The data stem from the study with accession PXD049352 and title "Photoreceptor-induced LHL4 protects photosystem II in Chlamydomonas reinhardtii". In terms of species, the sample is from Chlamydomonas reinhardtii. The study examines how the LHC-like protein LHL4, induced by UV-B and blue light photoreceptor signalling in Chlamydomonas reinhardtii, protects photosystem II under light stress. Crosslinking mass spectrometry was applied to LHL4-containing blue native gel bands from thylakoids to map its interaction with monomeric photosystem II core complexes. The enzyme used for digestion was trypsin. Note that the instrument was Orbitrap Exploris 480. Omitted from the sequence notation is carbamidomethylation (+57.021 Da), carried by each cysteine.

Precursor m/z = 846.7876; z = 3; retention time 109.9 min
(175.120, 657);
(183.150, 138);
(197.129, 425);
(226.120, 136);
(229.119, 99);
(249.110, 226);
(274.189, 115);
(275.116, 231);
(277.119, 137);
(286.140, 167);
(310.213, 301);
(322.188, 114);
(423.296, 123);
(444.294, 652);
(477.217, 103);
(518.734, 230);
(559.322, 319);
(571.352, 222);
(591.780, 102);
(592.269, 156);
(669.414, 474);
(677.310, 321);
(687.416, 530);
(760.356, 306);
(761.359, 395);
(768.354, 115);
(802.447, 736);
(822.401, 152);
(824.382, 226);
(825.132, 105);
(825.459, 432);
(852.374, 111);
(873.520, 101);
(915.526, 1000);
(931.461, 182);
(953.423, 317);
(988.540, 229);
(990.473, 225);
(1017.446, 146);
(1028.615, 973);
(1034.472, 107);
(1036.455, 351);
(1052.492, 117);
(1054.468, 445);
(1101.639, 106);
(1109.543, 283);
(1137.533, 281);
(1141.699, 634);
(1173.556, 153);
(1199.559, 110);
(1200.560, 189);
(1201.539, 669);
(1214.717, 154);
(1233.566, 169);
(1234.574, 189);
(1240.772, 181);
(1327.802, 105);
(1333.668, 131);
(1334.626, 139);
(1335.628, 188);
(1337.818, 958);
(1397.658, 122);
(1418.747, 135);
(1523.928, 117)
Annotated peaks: 915.53 y8; 1028.62 y9; 1337.82 y12; 802.45 y7; 1201.54 b9; 175.12 y1; 444.29 y4; 1141.70 y10; 687.42 y6; 669.41 y12^2+; 1054.47 b8; 825.46 precursor-64^3+; 197.13 PV internal; 1036.46 b8-18; 677.31 b5; 559.32 y5; 953.42 b7; 310.21 PVL internal; 1137.53 b9-64; 518.73 b8-18^2+; 824.38 b6; 990.47 b8-64; 571.35 y10^2+; 1240.77 y11; 286.14 DGI internal; 592.27 b9-18^2+; 277.12 FE internal; 1333.67 b11-64; 423.30 PVLL internal; 1397.66 b11; 274.19 y2; 477.22 b7^2+; 229.12 LD internal
Putative peptide: (+27.99)-RM(+15.99)PTFFETFPVLLLDKDGIVR
Posterior probability: 60%
Runners-up: RM(+15.99)PT(+27.99)FFETFPVLLLDKDGIVR (prob. 5%)
Positional isomers that this scan does not fully resolve.
Precursor neutral mass: 2537.341 Da